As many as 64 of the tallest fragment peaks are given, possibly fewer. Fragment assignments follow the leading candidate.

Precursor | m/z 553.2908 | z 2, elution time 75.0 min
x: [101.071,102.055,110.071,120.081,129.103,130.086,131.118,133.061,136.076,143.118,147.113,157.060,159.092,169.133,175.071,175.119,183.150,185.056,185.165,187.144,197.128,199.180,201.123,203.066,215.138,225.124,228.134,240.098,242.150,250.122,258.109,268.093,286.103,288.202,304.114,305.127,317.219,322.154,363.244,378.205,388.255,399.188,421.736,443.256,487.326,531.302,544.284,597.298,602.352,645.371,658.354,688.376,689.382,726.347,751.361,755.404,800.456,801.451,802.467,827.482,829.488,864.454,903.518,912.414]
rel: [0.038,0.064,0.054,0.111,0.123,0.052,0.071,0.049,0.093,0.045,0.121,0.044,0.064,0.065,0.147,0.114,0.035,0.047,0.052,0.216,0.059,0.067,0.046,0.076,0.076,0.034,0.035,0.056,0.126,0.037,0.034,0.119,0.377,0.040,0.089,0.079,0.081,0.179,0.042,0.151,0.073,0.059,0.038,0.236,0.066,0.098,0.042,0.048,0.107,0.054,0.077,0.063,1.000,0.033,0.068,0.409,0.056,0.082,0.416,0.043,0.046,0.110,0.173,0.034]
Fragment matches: y1 +K = 147.113, y3 +GL = 317.219, y4 +A = 388.255, y5 +V = 487.326, y6 +D = 602.352, y7 +S = 689.382, y8 +I = 802.467, y9 +T = 903.518, b2 +DS = 203.066, b3 +T = 304.114, y1-18 = 129.103, y1-17 = 130.086, y9-18^2+ = 443.256, b2-18 = 185.056, b3-18 = 286.103, b4-18 = 399.188, a2 = 175.071, prec-18^2+ = 544.284, TI-28 internal = 187.144, TI-18 internal = 197.128, IS internal = 201.123, TI internal = 215.138, VAG internal = 228.134, AGL internal = 242.150
Assignment: DSTISDVAGLK (99%)
Modified residues: none
Formula: C46H80N12O19
Mass error: +0.7 ppm
Cleavages seen: 8 of 10
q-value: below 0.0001
Neutral mass: 1104.567 Da
Residues the ladder does not order: D1-S2, G9-L10

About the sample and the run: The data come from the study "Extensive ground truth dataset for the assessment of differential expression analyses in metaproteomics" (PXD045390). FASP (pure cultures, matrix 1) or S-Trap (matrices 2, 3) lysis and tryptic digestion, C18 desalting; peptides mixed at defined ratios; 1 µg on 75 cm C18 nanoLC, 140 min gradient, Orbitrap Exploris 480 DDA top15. For digestion, trypsin was used. Run on Orbitrap Exploris 480, fragmented with HCD.